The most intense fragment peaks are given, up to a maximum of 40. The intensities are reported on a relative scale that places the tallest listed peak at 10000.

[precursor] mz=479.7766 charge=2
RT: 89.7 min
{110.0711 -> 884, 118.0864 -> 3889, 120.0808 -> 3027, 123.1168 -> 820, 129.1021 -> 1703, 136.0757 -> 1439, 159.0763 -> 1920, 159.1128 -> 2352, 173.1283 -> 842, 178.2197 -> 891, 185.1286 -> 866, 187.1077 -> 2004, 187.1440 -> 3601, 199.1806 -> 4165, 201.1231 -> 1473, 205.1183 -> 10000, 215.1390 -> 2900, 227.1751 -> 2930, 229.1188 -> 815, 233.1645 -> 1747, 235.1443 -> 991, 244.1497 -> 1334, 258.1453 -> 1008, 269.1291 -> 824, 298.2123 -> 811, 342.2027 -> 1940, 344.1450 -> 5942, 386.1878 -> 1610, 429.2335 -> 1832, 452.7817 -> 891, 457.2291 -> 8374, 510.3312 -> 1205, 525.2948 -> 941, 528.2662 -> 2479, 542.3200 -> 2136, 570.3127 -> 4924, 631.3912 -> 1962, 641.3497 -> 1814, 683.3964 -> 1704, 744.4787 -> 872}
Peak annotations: 118.09 y1 +V; 205.12 y2 +S; 227.18 b2 +IL; 342.20 b3 +D; 457.23 b4 +D; 570.31 b5 +I; 683.40 b6 +I; 187.11 y2-H2O; 258.15 y3-H2O; 199.18 a2; 429.23 a4; 542.32 a5; 159.08 int AS; 185.13 int IA; 201.12 int LD-CO; 229.12 int LD; 298.21 int IIA; 344.15 int LDD
Possible peptides:
* ILDDIIASV [0.99]
Molecular formula: C43H75N9O15 | Precursor error: +0.4 ppm | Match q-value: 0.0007 | Protein's organism: Homo sapiens | Order not shown by the fragments: none

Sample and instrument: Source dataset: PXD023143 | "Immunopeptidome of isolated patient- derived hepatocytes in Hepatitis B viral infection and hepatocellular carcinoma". This sample is of Homo sapiens origin. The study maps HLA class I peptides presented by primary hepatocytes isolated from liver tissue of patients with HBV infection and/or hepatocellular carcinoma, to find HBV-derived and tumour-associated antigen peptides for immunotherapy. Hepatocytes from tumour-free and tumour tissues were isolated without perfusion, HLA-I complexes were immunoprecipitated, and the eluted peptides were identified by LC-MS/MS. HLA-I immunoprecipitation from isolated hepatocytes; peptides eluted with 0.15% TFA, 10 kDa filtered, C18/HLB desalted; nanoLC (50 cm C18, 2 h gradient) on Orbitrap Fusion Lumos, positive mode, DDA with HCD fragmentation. Sample details: extract: HLA-I bound peptides (immunoprecipitation). Take into account that no protease digestion was applied to these peptides. Precursors were fragmented using HCD; instrument: Orbitrap Fusion Lumos.